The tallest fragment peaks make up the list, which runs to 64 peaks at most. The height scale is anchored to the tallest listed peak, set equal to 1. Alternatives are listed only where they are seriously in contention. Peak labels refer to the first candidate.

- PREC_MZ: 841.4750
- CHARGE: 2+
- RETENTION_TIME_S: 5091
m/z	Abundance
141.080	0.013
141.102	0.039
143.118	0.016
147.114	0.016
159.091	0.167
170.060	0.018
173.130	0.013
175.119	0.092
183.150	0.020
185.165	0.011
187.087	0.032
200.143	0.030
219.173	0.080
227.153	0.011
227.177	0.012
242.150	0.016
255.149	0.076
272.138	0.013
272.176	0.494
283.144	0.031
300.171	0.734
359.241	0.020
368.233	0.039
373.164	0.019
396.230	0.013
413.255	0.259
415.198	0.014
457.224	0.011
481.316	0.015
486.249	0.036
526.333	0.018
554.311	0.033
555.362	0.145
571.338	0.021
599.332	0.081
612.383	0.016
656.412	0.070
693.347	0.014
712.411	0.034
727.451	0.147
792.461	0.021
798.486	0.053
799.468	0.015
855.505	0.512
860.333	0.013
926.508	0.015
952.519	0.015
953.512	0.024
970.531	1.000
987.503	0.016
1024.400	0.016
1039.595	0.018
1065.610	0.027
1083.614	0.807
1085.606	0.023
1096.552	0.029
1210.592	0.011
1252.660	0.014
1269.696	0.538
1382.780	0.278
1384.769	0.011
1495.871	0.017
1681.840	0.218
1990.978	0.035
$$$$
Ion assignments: y1 +R at 175.119, y3 +AL at 359.241, y5 +PV at 555.362, y6 +T at 656.412, y7 +A at 727.451, y8 +A at 798.486, y9 +G at 855.505, y10 +D at 970.531, y11 +L at 1083.614, y12 +W at 1269.696, y13 +L at 1382.780, y14 +L at 1495.871, b2 +WL at 300.171, b3 +L at 413.255, b4 +W at 599.332, b5 +L at 712.411, y10-H2O at 952.519, y10-NH3 at 953.512, y11-H2O at 1065.610, y12-NH3 at 1252.660, a2 at 272.176, a4 at 571.338, internal-LL at 227.177, internal-WLD at 415.198, imm(W) at 159.091
Assignment: WLLWLDGAATPVALR (99%)
Modifications: none; Molecular formula: C81H124N20O19; Calculated mass: 1680.9352 Da; Intensity explained: 84%; Cleavages seen: 12 of 14; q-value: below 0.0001; From protein: Protein crumbs homolog 2 (CRB2, Q5IJ48); Protein positions: 973-987; Observed mass: 1680.935 Da; Order not fixed by the main ion series: P11-V12, A13-L14

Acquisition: Species sampled: Homo sapiens. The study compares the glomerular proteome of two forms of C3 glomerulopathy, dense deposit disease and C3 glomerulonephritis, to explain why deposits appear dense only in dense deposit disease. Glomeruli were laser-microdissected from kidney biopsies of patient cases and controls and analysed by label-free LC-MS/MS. Experimental condition: material: laser-microdissected glomeruli (FFPE kidney biopsy); clinical group: C3 glomerulonephritis. Enzyme used for proteolysis: trypsin.